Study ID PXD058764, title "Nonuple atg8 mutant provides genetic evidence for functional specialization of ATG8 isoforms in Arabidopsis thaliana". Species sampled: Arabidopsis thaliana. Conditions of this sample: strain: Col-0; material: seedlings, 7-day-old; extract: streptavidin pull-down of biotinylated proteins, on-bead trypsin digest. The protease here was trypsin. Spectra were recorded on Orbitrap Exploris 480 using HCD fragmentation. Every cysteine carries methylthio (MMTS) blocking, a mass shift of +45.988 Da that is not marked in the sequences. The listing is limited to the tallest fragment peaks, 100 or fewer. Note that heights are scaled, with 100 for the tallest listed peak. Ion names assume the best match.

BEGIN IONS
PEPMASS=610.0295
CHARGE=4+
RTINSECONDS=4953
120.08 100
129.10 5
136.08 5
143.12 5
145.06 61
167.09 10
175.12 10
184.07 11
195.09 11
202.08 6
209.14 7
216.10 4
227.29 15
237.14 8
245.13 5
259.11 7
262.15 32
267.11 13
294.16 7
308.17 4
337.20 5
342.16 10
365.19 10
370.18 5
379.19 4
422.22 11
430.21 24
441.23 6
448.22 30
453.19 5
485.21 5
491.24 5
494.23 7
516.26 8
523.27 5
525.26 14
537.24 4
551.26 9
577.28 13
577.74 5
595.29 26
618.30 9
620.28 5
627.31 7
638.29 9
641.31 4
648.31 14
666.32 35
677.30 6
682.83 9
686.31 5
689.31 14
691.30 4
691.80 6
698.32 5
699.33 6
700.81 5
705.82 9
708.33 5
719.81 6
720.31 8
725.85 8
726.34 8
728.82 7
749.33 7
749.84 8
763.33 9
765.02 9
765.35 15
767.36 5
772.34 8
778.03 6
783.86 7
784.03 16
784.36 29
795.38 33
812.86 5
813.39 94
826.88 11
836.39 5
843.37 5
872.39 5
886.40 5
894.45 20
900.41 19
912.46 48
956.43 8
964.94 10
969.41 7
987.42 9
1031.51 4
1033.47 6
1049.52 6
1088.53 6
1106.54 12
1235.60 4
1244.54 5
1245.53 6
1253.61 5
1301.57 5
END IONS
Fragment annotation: immonium F (120.08) | b(2) (145.06) | internal GH-28 (167.09) | y(1) (175.12) | b(3)-18 (184.07) | internal GH (195.09) | b(3) (202.08) | internal HV-28 (209.14) | y(4)-17^2+ (216.10) | internal HV (237.14) | y(2)-17 (245.13) | b(4) (259.11) | y(2) (262.15) | internal HE (267.11) | internal GHV (294.16) | internal GIH (308.17) | internal FGH (342.16) | internal GGIH (365.19) | y(4)-18 (430.21) | internal FGHV (441.23) | y(4) (448.22) | b(10)-18^2+ (485.21) | b(6)-18 (491.24) | y(9)-18^2+ (516.26) | y(9)^2+ (525.26) | y(5)-18 (577.28) | y(5) (595.29) | y(11)-18^2+ (618.30) | b(7)-18 (620.28) | y(11)^2+ (627.31) | b(7) (638.29) | y(6)-18 (648.31) | y(6) (666.32) | y(18)^3+ (689.31) | y(13)^2+ (725.85) | b(15)^2+ (763.33) | y(21)^3+ (765.02) | y(21)^3+ iso1 (765.35) | b(8)-18 (767.36) | y(22)^3+ (784.03) | y(22)^3+ iso1 (784.36) | y(7)-18 (795.38) | b(16)^2+ (812.86) | y(7) (813.39) | y(15)^2+ (826.88) | b(9) (872.39) | b(17)^2+ (886.40) | y(8)-18 (894.45) | y(16)^2+ (900.41) | y(8) (912.46) | y(17)-17^2+ (956.43) | y(17)^2+ (964.94) | b(10)-18 (969.41) | b(10) (987.42) | y(9)-18 (1031.51) | y(18)^2+ (1033.47) | y(9) (1049.52) | y(10)-18 (1088.53) | y(10) (1106.54) | y(11)-18 (1235.60) | y(11) (1253.61)
Sequence: SGGGIHEFSDS(-h2o)QFGHVFAFGESR - 80%; SGGGIHEFSD(-h2o)SQFGHVFAFGESR - 5%; none of these - 15%